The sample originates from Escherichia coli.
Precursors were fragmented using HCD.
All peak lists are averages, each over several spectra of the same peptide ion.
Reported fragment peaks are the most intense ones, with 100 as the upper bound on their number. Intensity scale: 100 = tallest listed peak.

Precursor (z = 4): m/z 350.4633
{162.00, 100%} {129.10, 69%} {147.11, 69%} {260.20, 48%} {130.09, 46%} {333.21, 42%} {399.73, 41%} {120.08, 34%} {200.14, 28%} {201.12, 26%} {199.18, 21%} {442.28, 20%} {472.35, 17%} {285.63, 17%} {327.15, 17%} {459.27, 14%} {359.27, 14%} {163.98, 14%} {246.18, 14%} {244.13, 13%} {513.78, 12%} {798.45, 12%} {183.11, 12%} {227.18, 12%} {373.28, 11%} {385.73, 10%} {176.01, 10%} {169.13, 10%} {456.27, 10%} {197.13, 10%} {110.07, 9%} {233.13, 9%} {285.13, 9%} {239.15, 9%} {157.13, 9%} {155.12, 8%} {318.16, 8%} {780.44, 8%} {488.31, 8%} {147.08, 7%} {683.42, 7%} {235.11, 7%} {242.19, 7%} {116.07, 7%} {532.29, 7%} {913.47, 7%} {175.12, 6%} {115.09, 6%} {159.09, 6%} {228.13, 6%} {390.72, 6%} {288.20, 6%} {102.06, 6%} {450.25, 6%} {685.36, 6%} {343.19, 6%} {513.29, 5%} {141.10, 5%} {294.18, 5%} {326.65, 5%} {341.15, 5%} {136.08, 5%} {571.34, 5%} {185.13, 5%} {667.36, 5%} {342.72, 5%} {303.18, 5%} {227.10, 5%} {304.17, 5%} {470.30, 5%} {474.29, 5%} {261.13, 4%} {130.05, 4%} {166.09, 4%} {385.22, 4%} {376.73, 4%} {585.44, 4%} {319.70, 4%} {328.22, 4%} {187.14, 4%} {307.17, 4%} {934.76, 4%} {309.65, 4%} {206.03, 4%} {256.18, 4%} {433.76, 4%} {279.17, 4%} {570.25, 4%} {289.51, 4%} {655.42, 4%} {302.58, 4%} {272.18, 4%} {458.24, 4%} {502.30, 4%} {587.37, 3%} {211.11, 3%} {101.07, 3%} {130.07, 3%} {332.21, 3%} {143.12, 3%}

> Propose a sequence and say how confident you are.
VREGKLDLDILK (prob. 99%)

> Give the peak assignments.
102.06 is Imm-E, 120.08 is b(2)-NH3++, 129.10 is y(1)-H2O, 130.09 is y(1)-NH3, 147.11 is y(1), 187.14 is y(3)++, 239.15 is b(2)-NH3, 242.19 is y(2)-H2O, 256.18 is b(2), 260.20 is y(2), 333.21 is b(6)-H2O++, 373.28 is y(3), 385.22 is b(3), 390.72 is b(7)-H2O++, 399.73 is b(7)++, 456.27 is b(8)++, 470.30 is y(4)-H2O, 488.31 is y(4), 513.78 is b(9)++, 655.42 is a(6), 683.42 is b(6), 780.44 is b(7)-H2O, 798.45 is b(7)

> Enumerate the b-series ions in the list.
b2, b3, b6, b7, b8 and b9.

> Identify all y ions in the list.
y1, y2, y3 and y4.

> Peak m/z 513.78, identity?
The ion b(9)++ accounts for m/z 513.78: the first 9 residues (VREGKLDLD), charge 2+.